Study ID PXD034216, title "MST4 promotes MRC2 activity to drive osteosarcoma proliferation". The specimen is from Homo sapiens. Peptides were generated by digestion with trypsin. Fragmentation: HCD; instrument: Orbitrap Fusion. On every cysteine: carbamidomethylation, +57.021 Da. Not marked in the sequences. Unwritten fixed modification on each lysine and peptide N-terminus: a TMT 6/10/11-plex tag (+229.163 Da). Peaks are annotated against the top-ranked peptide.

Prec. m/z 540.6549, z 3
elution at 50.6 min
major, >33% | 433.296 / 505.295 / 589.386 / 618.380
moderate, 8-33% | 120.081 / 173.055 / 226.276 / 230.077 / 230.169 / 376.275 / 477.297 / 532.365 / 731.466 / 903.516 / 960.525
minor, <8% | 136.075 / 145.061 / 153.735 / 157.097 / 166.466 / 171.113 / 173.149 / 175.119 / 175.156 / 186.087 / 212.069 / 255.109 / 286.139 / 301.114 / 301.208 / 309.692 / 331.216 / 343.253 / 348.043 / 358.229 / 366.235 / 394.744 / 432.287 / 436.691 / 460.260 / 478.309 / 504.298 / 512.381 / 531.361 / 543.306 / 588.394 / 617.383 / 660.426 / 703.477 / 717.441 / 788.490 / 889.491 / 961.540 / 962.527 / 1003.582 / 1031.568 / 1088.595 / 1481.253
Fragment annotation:
376.275 → y1
433.296 → y2
532.365 → y3
589.386 → y4
660.426 → y5
717.441 → y6
889.491 → y8
301.208 → b1
358.229 → b2
505.295 → b3
618.380 → b4
731.466 → b5
788.490 → b6
903.516 → b7
960.525 → b8
1031.568 → b9
1088.595 → b10
477.297 → a3
1003.582 → a9
145.061 → int. GD-CO
157.097 → int. GV
171.113 → int. IG
173.055 → int. GD
186.087 → int. GAG
230.077 → int. GDG
286.139 → int. IGD
301.114 → int. GDGA
120.081 → immonium F
230.169 → cleaved tag
Ranking: {"AGFLIGDGAGVGK": 0.99}
Mods: only the fixed ones; Monoisotopic mass: 1618.9448 Da; Matched intensity: 84%; Backbone bonds with an ion: 12 of 12; Stretches of unproven order: none